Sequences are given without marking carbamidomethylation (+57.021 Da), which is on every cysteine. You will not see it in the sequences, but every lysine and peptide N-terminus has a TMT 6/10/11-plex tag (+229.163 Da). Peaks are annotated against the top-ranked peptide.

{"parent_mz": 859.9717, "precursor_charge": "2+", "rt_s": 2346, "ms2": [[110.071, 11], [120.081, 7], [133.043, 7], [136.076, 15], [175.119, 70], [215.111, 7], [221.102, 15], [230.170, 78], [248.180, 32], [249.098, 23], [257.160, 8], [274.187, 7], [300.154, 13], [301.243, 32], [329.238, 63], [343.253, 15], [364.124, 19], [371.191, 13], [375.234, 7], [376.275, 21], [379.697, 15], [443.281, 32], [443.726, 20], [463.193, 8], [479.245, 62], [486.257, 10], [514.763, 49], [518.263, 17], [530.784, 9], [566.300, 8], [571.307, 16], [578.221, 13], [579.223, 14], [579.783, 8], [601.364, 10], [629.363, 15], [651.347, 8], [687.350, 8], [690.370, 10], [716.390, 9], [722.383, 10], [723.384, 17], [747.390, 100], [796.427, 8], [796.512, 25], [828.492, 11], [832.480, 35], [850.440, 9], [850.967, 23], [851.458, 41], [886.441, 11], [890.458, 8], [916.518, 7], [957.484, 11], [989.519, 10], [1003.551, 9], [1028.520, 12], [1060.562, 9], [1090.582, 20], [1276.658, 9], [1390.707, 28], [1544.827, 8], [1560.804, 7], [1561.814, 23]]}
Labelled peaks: 175.12 [y1], 230.17 [cleaved tag], 257.16 [y2-NH3], 274.19 [y2], 301.24 [a1], 329.24 [b1], 443.28 [b2], 601.36 [a3], 629.36 [b3], 687.35 [y13-NH3++], 716.39 [b4], 850.97 [p-H2O++], 851.46 [p-NH3++], 890.46 [b6], 916.52 [y9], 989.52 [b7], 1003.55 [y10], 1060.56 [b8], 1090.58 [y11], 1276.66 [y12], 1390.71 [y13], 1544.83 [b13]
First choice: VNWSSSVAASNLVR [very strong]
Modified residues: only the fixed ones
Error: -1.5 ppm
Share of listed intensity explained: 40%
Backbone bonds with an ion: 10 of 13
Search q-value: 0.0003
Measured neutral mass: 1717.929 Da
Peptide ends: one end was not made by the enzyme

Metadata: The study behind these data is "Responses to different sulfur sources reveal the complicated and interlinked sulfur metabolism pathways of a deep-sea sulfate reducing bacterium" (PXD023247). Organism of origin: Oceanidesulfovibrio marinus. Proteins were digested with trypsin. The instrument was Q Exactive Plus, and the fragmentation method was HCD.